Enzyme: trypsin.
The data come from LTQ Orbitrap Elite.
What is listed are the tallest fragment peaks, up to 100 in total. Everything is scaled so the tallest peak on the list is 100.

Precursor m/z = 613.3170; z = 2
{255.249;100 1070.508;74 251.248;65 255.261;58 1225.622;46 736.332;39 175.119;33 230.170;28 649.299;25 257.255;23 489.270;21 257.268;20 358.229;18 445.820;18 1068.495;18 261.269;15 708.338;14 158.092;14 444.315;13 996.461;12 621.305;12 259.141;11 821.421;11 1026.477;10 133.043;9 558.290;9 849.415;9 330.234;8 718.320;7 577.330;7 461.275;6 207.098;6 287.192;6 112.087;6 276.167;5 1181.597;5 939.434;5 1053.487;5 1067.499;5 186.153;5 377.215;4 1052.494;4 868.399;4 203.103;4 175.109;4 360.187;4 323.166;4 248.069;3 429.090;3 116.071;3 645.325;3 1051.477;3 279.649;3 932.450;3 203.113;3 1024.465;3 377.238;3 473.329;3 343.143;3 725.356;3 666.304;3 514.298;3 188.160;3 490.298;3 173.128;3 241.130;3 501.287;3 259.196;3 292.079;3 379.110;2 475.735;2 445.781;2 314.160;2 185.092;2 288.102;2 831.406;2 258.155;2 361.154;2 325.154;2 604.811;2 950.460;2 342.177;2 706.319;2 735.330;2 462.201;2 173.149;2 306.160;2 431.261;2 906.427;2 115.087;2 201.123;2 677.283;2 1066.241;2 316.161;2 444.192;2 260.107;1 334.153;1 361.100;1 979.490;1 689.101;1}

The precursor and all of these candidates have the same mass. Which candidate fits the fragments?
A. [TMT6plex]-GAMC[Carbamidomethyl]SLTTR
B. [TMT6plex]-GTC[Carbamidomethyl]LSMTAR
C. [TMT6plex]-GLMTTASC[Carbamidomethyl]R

A: [TMT6plex]-GAMC[Carbamidomethyl]SLTTR. Matched b and y ions by option: 14 for A, 3 for B and 3 for C.

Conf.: 0.99
Fragment matches:
175.12 y1 +R
276.17 y2 +T
377.22 y3 +T
490.30 y4 +L
577.33 y5 +S
868.40 y7 +MC[Carbamidomethyl]
939.43 y8 +A
287.19 b1 +[TMT6plex]-G
358.23 b2 +A
489.27 b3 +M
649.30 b4 +C[Carbamidomethyl]
736.33 b5 +S
849.42 b6 +L
950.46 b7 +T
158.09 y1-NH3
258.16 y2-H2O
259.14 y2-NH3
360.19 y3-NH3
718.32 b5-H2O
831.41 b6-H2O
932.45 b7-H2O
259.20 a1
330.23 a2
461.28 a3
621.31 a4
708.34 a5
821.42 a6
1225.62 prec
343.14 int C[Carbamidomethyl]SL-H2O
361.10 int MC[Carbamidomethyl]S-H2O
361.15 int C[Carbamidomethyl]SL
379.11 int MC[Carbamidomethyl]S
462.20 int C[Carbamidomethyl]SLT
112.09 Imm-R-NH3
133.04 Imm-C(cam)
230.17 intact tag